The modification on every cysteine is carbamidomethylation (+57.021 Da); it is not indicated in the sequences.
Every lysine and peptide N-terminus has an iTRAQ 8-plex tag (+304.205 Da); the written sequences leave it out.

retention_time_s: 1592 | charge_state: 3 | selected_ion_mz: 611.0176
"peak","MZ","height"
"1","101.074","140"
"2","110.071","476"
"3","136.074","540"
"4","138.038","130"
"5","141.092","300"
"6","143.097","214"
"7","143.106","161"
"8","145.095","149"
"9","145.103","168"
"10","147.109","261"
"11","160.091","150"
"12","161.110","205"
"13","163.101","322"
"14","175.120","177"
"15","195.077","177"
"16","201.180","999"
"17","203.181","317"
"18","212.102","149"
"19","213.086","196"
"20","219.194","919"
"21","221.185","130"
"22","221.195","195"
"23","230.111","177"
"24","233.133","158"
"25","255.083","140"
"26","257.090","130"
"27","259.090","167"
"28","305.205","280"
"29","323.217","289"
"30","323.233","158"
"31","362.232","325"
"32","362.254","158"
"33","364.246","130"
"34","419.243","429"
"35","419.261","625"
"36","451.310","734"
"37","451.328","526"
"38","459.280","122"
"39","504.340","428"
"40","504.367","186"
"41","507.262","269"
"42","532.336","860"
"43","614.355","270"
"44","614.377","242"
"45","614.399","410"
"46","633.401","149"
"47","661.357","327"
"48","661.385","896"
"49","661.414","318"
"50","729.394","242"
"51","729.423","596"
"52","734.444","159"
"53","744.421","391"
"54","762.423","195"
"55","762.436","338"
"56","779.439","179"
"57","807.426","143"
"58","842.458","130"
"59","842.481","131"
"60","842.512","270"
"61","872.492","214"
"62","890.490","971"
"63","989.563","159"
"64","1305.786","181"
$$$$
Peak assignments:
136.074,imm(Y)
362.232,b1
419.261,b2
451.310,y1
504.340,a3
532.336,b3
614.377,y2
661.385,b4
729.394,y3
744.421,b5-18
762.436,b5
842.481,y4
872.492,b6-18
890.490,b6
989.563,b7
Proposed peptides:
- GGLETQVLDYK (confidence 0.95)
Mods: only the fixed ones; Chemical formula: C68[13C]14H135N19[15N]2O25; Mass error: -2.1 ppm; Backbone bonds with an ion: 10 of 10

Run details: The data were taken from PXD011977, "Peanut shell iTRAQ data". Species of origin: Arachis hypogaea. Sample conditions: run type: fraction series; material: shell; extract: high-pH reversed-phase peptide fraction; itraq channels: mixed treatment conditions. The peptides result from digestion with trypsin. Acquired on TripleTOF 5600.